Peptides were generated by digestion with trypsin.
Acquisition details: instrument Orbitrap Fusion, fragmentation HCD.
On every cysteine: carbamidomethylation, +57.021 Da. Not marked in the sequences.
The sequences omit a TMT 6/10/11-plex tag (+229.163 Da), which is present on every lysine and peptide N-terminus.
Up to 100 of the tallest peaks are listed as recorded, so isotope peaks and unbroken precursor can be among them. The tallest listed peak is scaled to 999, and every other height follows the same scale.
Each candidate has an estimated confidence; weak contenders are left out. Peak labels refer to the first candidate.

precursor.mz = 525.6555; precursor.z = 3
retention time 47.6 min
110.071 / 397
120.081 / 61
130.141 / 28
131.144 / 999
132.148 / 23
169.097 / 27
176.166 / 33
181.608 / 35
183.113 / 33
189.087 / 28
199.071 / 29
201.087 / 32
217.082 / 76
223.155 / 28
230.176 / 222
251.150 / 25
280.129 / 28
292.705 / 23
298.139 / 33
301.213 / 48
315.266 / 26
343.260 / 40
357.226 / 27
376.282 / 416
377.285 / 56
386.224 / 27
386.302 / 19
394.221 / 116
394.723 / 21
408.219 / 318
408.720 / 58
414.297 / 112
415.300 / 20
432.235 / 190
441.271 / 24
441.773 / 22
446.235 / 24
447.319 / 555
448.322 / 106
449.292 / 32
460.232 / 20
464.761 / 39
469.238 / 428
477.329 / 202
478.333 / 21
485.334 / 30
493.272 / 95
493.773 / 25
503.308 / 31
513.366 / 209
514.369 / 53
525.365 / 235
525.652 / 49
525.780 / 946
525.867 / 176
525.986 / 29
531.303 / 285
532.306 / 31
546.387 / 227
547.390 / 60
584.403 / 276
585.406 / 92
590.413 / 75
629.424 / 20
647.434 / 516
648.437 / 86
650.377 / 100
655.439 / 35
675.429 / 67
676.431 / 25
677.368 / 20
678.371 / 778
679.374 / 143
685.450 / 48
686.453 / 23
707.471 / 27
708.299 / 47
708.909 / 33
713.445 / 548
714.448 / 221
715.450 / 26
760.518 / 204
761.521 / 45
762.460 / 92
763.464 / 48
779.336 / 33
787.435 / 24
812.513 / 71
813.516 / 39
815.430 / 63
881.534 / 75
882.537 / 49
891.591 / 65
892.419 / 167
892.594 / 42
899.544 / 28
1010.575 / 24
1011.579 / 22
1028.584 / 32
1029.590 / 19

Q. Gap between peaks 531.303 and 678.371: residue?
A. The residue matching the gap of 147.068 is phenylalanine (F), residue mass 147.068.

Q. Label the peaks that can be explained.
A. immonium H 110.071 | immonium F 120.081 | reporter 130.141 | reporter 131.144 | reporter isotope 132.148 | int. HL-28 223.155 | int. HL 251.150 | y1 376.282 | y1 isotope 377.285 | b5^2+ 408.219 | b5^2+ isotope 408.720 | b2 432.235 | y6^2+ 449.292 | b6^2+ 464.761 | y2 477.329 | y2 isotope 478.333 | b7^2+ 493.272 | b7^2+ isotope 493.773 | a3 503.308 | precursor^3+ 525.652 | precursor^3+ isotope 525.986 | b3 531.303 | b3 isotope 532.306 | y3 590.413 | y4-18 629.424 | y4 647.434 | y4 isotope 648.437 | a4 650.377 | b4 678.371 | b4 isotope 679.374 | y5 760.518 | y5 isotope 761.521 | a5 787.435 | b5 815.430

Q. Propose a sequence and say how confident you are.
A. SDVFHLGLTK (near certain)

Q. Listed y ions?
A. y1, y2, y3, y4, y5 and y6.

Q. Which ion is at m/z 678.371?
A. The ion observed at m/z 678.371 is b4. It represents the first 4 residues (SDVF), charge 1+.

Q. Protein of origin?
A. Uridine phosphorylase (udp, P12758), residues 4 to 13.